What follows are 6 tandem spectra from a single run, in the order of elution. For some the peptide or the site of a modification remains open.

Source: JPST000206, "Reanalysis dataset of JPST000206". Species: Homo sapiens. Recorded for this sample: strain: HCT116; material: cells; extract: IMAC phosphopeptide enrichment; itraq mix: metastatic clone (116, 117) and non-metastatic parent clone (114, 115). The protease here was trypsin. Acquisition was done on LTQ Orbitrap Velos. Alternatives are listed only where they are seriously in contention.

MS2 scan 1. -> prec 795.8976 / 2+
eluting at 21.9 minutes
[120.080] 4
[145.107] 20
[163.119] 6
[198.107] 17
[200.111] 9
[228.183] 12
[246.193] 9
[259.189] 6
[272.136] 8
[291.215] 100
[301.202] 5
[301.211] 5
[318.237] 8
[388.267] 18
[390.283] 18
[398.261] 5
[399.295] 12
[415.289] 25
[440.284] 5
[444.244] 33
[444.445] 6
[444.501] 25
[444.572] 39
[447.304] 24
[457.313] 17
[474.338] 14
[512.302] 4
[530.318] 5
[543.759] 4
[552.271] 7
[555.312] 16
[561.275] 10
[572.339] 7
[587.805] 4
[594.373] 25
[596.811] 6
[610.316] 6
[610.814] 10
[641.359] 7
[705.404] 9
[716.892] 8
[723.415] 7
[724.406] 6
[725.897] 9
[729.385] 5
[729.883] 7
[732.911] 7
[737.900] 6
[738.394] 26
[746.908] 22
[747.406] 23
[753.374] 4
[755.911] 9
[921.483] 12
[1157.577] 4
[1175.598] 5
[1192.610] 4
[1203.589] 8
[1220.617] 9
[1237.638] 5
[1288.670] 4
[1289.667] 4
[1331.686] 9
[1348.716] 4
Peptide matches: {"[iTRAQ4plex]-RRDS[Phospho]EEFGVK[iTRAQ4plex]": "secure"}
Modifications: an iTRAQ 4-plex tag on the N-terminus, phosphorylation on S4 and an iTRAQ 4-plex tag on K10 | Backbone bonds with an ion: 8 of 9
Peak assignments: 291.215: y1 | 390.283: y2 | 447.304: y3 | 594.373: y4 | 723.415: y5 | 301.211: b1 | 457.313: b2 | 572.339: b3 | 705.404: y5-H2O | 921.483: y7-H3PO4 | 1192.610: y9-H3PO4 | 596.811: y9-H3PO4^2+ | 440.284: b2-NH3 | 555.312: b3-NH3 | 641.359: b4-H3PO4 | 552.271: b8-H3PO4^2+ | 746.908: p-H3PO4^2+ | 120.080: F immonium | 145.107: cleaved tag | 724.406: y5 isotope | 747.406: p-H3PO4^2+ isotope

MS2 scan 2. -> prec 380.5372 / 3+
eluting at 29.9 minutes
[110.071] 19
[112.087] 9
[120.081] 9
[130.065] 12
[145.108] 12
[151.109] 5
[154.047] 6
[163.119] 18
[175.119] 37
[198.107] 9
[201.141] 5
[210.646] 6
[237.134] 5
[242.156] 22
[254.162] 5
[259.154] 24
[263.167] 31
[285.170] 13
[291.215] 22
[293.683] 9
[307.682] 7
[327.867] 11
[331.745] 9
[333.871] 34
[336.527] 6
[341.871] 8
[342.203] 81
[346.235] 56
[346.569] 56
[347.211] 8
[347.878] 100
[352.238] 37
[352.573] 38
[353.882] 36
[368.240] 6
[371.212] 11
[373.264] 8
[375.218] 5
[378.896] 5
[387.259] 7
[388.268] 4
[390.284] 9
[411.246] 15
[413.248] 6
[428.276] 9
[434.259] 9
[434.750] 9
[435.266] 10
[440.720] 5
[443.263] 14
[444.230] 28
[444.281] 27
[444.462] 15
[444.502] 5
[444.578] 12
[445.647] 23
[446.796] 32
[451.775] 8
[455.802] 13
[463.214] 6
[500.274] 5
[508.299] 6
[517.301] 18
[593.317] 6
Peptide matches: not identified

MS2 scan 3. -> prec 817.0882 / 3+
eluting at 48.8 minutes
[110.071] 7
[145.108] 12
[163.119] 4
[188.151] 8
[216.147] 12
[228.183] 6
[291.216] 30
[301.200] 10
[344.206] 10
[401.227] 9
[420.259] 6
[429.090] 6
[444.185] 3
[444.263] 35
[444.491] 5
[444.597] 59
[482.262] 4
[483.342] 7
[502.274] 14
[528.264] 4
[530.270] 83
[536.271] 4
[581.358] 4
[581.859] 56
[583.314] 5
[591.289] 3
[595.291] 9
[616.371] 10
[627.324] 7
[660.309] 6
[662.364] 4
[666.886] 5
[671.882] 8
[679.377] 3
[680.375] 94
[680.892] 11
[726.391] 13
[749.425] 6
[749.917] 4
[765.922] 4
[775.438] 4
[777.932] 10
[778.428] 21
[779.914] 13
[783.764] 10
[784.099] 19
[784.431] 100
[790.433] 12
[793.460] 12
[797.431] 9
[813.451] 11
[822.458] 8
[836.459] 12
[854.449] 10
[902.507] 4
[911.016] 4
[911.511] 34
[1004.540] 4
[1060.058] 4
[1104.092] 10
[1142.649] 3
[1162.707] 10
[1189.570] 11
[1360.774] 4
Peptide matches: {"[iTRAQ4plex]-AQGEPVAGHES[Phospho]PK[iTRAQ4plex]IPYEK[iTRAQ4plex]": "secure"}
Modifications: an iTRAQ 4-plex tag on the N-terminus, phosphorylation on S11, an iTRAQ 4-plex tag on K13 and an iTRAQ 4-plex tag on K18 | Backbone bonds with an ion: 13 of 17
Peak assignments: 291.216: y1 | 420.259: y2 | 680.375: y4 | 793.460: y5 | 1162.707: y7 | 581.859: y7^2+ | 216.147: b1 | 344.206: b2 | 401.227: b3 | 530.270: b4 | 627.324: b5 | 726.391: b6 | 797.431: b7 | 854.449: b8 | 662.364: y4-H2O | 616.371: y8-H3PO4^2+ | 1360.774: y9-H3PO4 | 680.892: y9-H3PO4^2+ | 749.425: y10-H3PO4^2+ | 777.932: y11-H3PO4^2+ | 813.451: y12-H3PO4^2+ | 911.511: y14-H3PO4^2+ | 1004.540: y16-H3PO4^2+ | 1189.570: b11-H3PO4 | 595.291: b11-H3PO4^2+ | 779.914: b13-H3PO4^2+ | 188.151: a1 | 502.274: a4 | 784.431: p-H3PO4^3+ | 483.342: PK[iTRAQ4plex]I internal | 591.289: PVAGHE internal | 110.071: H immonium | 145.108: cleaved tag | 749.917: y10-H3PO4^2+ isotope

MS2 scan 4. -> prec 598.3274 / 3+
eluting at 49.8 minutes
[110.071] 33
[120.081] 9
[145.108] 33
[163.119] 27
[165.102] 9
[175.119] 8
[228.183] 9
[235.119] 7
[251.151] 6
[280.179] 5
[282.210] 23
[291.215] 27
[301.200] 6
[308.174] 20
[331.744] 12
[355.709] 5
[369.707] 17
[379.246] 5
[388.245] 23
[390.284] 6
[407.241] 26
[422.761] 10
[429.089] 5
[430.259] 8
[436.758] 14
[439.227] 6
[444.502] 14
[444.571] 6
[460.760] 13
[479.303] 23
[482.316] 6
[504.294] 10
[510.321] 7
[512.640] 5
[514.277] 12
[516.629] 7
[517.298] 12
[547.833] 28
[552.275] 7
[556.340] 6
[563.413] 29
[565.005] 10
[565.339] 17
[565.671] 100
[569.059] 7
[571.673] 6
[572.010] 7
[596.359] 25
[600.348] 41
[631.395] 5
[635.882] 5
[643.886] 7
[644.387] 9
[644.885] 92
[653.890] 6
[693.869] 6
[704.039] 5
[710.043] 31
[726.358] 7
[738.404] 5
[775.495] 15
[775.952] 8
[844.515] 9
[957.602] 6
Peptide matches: {"[iTRAQ4plex]-YVPPHLS[Phospho]PDK[iTRAQ4plex]K[iTRAQ4plex]": "probable"}
Modifications: an iTRAQ 4-plex tag on the N-terminus, phosphorylation on S7, an iTRAQ 4-plex tag on K10 and an iTRAQ 4-plex tag on K11 | Backbone bonds with an ion: 7 of 10
Peak assignments: 291.215: y1 | 563.413: y2 | 282.210: y2^2+ | 775.495: y4 | 388.245: y4^2+ | 693.869: y9^2+ | 308.174: b1 | 407.241: b2 | 504.294: b3 | 738.404: b5 | 369.707: b5^2+ | 844.515: y5-H3PO4 | 422.761: y5-H3PO4^2+ | 957.602: y6-H3PO4 | 479.303: y6-H3PO4^2+ | 547.833: y7-H3PO4^2+ | 596.359: y8-H3PO4^2+ | 644.885: y9-H3PO4^2+ | 460.760: b7-H3PO4^2+ | 280.179: a1 | 379.246: a2 | 565.671: p-H3PO4^3+ | 235.119: PH internal | 251.151: HL internal | 110.071: H immonium | 145.108: cleaved tag

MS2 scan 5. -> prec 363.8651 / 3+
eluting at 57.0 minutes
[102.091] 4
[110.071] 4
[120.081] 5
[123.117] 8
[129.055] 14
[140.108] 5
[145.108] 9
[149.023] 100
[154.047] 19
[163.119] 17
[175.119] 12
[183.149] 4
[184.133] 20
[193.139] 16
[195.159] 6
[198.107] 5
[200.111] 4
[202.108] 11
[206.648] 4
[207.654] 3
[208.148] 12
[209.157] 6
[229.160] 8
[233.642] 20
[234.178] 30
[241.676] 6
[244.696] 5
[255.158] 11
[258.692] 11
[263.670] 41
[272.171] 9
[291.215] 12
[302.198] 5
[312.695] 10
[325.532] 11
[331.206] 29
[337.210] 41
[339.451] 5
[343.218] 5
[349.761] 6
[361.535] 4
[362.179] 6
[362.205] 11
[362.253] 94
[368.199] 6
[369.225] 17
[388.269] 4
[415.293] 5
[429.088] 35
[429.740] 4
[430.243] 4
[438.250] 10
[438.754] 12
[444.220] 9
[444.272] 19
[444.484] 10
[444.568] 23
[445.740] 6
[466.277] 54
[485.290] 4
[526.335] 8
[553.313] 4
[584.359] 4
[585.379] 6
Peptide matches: {"[iTRAQ4plex]-RRS[Phospho]PPPR": "probable"}
Modifications: an iTRAQ 4-plex tag on the N-terminus and phosphorylation on S3 | Backbone bonds with an ion: 5 of 6
Peak assignments: 175.119: y1 | 272.171: y2 | 369.225: y3 | 466.277: y4 | 233.642: y4^2+ | 229.160: b2^2+ | 526.335: b3-H3PO4 | 263.670: b3-H3PO4^2+ | 331.206: p-H3PO4^3+ | 145.108: cleaved tag

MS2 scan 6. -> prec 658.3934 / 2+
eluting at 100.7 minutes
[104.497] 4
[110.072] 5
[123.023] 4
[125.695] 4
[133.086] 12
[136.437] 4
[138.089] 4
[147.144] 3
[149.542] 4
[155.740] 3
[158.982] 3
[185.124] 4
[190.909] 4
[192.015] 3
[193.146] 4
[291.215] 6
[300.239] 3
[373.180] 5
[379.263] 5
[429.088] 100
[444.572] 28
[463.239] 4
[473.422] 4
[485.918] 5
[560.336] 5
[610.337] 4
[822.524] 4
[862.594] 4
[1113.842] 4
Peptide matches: no peptide assigned